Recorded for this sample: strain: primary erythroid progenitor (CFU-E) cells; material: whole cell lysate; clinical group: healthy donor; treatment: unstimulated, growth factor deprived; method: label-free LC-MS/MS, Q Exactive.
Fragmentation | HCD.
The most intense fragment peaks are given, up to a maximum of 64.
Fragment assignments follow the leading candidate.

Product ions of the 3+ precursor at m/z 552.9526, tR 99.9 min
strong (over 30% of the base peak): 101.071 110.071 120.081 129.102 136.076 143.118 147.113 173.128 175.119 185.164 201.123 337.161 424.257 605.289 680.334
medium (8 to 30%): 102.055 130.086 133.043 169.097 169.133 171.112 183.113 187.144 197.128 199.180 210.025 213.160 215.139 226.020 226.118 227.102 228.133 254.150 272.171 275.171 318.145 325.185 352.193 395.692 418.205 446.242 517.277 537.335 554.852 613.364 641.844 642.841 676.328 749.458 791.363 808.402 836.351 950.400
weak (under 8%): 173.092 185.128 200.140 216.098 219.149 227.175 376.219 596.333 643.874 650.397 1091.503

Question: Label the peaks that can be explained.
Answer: y1-H2O at 129.10, a2 at 143.12, y1 at 147.11, y6 at 605.29, y2-NH3 at 201.12, b5 at 424.26, y1-NH3 at 130.09, VGA internal at 228.13, y7 at 676.33, PVGA internal at 325.19, b2 at 171.11, y8 at 836.35, PVGAVI internal at 537.34, PVG internal at 254.15, y9 at 950.40, imm. C(cam) at 133.04, y3 at 275.17, y2-H2O at 200.14, y4 at 376.22

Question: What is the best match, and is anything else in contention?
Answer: GLPVGAVINC[Carbamidomethyl]ADNTGAK
Posterior probability: 99%
Could also be: nothing close

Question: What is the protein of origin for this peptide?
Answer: Large ribosomal subunit protein uL14 (RPL23, P62829), residues 19 to 35.

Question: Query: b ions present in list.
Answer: b2 and b5.